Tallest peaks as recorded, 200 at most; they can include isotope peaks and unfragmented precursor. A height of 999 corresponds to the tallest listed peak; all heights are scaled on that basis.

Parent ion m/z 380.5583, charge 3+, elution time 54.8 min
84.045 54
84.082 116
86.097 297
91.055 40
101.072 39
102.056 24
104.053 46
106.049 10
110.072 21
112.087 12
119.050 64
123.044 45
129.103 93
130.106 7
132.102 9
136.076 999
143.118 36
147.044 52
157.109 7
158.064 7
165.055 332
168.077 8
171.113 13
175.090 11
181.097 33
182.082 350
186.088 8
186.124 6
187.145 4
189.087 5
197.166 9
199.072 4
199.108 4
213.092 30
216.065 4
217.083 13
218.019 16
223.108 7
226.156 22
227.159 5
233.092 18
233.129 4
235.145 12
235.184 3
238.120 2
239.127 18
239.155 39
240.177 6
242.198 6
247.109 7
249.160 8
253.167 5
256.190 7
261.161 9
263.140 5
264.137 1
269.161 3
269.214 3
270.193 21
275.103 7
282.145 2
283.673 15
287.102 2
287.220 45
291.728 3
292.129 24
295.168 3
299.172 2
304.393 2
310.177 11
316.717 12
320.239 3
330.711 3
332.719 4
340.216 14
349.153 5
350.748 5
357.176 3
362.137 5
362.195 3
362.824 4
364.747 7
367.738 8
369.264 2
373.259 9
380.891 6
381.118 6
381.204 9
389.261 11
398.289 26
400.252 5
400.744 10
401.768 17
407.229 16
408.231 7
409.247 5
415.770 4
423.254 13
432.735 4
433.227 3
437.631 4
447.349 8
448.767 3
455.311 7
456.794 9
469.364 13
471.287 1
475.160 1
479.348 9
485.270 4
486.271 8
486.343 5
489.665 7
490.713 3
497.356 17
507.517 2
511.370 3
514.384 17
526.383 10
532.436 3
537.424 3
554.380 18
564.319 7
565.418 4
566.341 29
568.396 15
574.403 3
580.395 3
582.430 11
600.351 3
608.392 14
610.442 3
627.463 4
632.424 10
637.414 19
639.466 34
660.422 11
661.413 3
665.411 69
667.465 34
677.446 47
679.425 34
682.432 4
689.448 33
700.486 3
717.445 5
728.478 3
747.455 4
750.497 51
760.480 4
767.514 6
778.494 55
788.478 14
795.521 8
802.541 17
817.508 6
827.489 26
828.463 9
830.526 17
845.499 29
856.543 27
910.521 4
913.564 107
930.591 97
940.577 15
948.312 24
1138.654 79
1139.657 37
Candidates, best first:
1) RLKVYQGLY: 99%
PTMs: none
Error: +2.8 ppm
Bond coverage: 7 of 8
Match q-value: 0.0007
Order taken from the database: R1-L2
Peak assignments: 84.05 imm(Q-NH3) | 84.08 imm(K-NH3) | 86.10 imm(L/I) | 101.07 imm(Q) | 112.09 imm(R-NH3) | 136.08 imm(Y) | 143.12 internal GL-CO | 171.11 internal GL | 182.08 y_1 | 186.09 internal QG | 235.15 internal VY-CO | 240.18 b_4-H2O 2+ | 242.20 a_2 | 253.17 b_2-NH3 | 263.14 internal VY | 264.14 internal YQ-CO | 270.19 b_2 | 292.13 internal YQ | 295.17 y_2 | 299.17 internal QGL | 330.71 b_5 2+ | 349.15 internal YQG | 398.29 b_3 | 423.25 b_7 2+ | 469.36 a_4 | 471.29 b_8-NH3 2+ | 479.35 b_4-H2O | 497.36 b_4 | 632.42 a_5 | 660.42 b_5 | 760.48 a_6 | 788.48 b_6 | 817.51 a_7 | 827.49 b_7-H2O | 845.50 b_7 | 940.58 b_8-H2O | 1139.66 precursor

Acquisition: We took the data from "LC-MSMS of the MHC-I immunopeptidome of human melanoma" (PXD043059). Sample origin: Homo sapiens. Conditions of this sample: extract: MHC class I immunoprecipitated peptides. Take into account that no protease digestion was applied to these peptides. Instrument = orbitrap.